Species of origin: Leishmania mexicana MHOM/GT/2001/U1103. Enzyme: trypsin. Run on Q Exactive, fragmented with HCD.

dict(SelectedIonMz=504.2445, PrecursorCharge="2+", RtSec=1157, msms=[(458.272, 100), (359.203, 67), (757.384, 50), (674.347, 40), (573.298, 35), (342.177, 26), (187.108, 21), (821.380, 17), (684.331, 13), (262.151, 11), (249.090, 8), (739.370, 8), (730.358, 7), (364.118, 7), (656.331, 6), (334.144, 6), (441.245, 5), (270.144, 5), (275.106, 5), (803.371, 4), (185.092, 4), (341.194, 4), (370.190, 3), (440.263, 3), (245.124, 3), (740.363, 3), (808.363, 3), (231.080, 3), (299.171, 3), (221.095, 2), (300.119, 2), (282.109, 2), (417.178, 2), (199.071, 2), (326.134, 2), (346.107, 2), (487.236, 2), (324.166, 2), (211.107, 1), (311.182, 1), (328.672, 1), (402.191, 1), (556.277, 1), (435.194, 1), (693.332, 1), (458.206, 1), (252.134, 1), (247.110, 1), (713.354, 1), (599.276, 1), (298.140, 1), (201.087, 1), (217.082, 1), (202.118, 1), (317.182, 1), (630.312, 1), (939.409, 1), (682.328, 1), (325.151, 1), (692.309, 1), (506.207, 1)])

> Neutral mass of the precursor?
In daltons, 1006.474, from (m/z − 1.00728) × 2.

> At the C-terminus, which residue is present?
R (arginine).

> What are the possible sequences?
SVM[Oxidation]TDVPSR (99%)

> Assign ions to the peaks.
458.27,y4
359.20,y3
757.38,y7-CH4SO
674.35,y6
573.30,y5
342.18,y3-NH3
187.11,b2
821.38,y7
262.15,y2
249.09,int M[Oxidation]T
364.12,int M[Oxidation]TD
656.33,y6-H2O
334.14,b3
441.25,y4-NH3
270.14,b3-CH4SO
803.37,y7-H2O
185.09,int PS
341.19,y3-H2O
440.26,y4-H2O
245.12,y2-NH3
231.08,int M[Oxidation]T-H2O
221.10,int M[Oxidation]T-CO
417.18,b4-H2O
199.07,int TD-H2O
346.11,int M[Oxidation]TD-H2O
328.67,y6-H2O²⁺
402.19,y7-H2O²⁺
556.28,y5-NH3
435.19,b4
247.11,int VM[Oxidation]
217.08,int TD